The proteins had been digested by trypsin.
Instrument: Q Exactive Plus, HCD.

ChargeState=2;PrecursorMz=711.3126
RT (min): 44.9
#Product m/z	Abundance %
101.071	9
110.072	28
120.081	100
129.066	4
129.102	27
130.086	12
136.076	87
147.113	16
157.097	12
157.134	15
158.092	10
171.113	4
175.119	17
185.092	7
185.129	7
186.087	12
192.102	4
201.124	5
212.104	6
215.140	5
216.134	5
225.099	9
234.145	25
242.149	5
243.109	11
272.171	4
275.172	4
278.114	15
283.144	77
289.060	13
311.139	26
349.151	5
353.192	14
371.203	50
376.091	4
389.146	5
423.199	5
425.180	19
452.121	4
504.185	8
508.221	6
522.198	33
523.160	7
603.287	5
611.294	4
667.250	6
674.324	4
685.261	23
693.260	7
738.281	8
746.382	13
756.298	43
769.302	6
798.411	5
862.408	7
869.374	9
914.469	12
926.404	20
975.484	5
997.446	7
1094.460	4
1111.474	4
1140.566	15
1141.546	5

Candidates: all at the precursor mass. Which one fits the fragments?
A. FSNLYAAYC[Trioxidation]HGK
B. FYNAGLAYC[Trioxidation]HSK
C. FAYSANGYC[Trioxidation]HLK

(B)
Looking at matched b and y ions, we get 2 for A, 12 for B and 1 for C.

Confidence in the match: 0.90
Ions assigned:
101.071 internal AG-CO
110.072 immonium H
120.081 immonium F
129.066 internal AG
129.102 y1-H2O
130.086 y1-NH3
136.076 immonium Y
147.113 y1
157.134 internal LA-CO
158.092 internal NA-CO
171.113 internal GL
185.129 internal LA
186.087 internal NA
216.134 y2-H2O
225.099 internal HS
234.145 y2
242.149 internal AGL
243.109 internal NAG
278.114 internal YN
283.144 a2
289.060 internal C[Trioxidation]H
311.139 b2
349.151 internal YNA
353.192 y3-H2O
371.203 y3
376.091 internal C[Trioxidation]HS
425.180 b3
452.121 internal YC[Trioxidation]H
504.185 y4-H2O
522.198 y4
523.160 internal AYC[Trioxidation]H
667.250 y5-H2O
685.261 y5
738.281 y6-H2O
756.298 y6
869.374 y7
926.404 y8
997.446 y9
1094.460 y10-NH3
1111.474 y10